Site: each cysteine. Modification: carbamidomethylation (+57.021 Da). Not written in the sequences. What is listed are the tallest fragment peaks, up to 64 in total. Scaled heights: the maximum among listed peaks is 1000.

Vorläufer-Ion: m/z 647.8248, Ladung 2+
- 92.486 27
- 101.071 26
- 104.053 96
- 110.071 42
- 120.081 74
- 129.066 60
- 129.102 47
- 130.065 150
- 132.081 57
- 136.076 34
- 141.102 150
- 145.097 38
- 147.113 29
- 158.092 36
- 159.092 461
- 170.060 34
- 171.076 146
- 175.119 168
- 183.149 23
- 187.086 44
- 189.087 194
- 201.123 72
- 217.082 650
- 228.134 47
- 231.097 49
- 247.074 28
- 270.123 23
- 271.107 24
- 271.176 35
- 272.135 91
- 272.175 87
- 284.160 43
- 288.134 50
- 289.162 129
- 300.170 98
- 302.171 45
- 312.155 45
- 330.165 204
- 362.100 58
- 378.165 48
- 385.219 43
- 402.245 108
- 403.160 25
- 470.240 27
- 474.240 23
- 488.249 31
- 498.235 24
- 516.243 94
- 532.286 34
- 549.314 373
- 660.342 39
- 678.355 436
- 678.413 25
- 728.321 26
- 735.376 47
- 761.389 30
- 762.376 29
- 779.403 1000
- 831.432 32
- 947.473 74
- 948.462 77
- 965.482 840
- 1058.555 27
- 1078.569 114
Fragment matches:
175.12,y1 +R
289.16,y2 +N
402.25,y3 +L
549.31,y4 +F
678.36,y5 +E
779.40,y6 +T
965.48,y7 +W
1078.57,y8 +I
217.08,b2 +TD
330.17,b3 +I
516.24,b4 +W
158.09,y1-NH3
272.14,y2-NH3
385.22,y3-NH3
532.29,y4-NH3
660.34,y5-H2O
761.39,y6-H2O
762.38,y6-NH3
947.47,y7-H2O
948.46,y7-NH3
474.24,y7-H2O++
312.16,b3-H2O
498.24,b4-H2O
728.32,b6-H2O
189.09,a2
302.17,a3
488.25,a4
228.13,int(LN)
231.10,int(TE)
270.12,int(WT-H2O)
272.18,int(IW-CO)
288.13,int(WT)
300.17,int(IW)
378.17,int(TEF)
120.08,immonium F
159.09,immonium W
First choice: TDIWTEFLNR - secure
Mods: none
Molecular formula: C59H87N15O18
Calculated monoisotopic mass: 1293.6354 Da
Precursor mass error: -0.2 ppm
Cleavages seen: 8 of 9
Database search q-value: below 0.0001
From protein: long-chain-fatty-acid--CoA ligase (zgc:101540, A0A8C4EJM4)
Residues whose order the peaks leave open: T1-D2

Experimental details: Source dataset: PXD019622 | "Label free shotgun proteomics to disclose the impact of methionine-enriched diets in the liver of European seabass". Source organism: Dicentrarchus labrax. The sample: material: liver; time: 85 days of feeding. Protease for the digest: trypsin. Acquired on Q Exactive.